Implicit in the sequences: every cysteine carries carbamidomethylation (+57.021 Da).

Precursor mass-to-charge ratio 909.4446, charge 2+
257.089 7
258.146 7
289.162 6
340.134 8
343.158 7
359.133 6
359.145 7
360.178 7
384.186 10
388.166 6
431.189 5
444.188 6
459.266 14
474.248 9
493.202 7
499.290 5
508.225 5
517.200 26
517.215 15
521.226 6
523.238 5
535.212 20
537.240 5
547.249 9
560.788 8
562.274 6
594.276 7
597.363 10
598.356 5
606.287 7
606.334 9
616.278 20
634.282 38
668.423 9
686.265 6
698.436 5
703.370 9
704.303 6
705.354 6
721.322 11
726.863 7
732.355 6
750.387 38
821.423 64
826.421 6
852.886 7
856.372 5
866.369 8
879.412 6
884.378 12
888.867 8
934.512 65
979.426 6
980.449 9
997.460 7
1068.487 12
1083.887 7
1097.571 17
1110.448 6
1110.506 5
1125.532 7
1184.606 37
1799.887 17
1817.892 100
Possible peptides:
* SGFGGEVSYIAGSFGLNR	likely, 80%
* SGFGGEVSYLAGSFGLNR	long shot, 15%
The sequence fits with Ile and with Leu.
Neutral mass: 1816.875 Da
Annotated peaks (best match):
y9 934.512
y8 821.423
y7 750.387
b7 634.282
y11 1184.606
b6-H2O 517.200
b6 535.212
b7-H2O 616.278
y10 1097.571
y4 459.266
b11 1068.487
b9 884.378
y5 606.334
b9-H2O 866.369
a7 606.287
b10 997.460
y14-NH3²⁺ 726.863
int. GGEV 343.158
y2 289.162

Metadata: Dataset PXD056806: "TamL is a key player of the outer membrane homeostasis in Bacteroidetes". The sample was obtained from Flavobacterium johnsoniae. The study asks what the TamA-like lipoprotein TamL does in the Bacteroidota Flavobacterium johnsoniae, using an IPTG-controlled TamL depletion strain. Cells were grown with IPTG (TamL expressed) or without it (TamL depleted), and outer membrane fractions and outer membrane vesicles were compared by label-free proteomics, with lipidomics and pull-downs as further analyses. Recorded for this sample: medium: CYE medium. The peptides result from digestion with trypsin. Analysis was carried out on timsTOF Pro.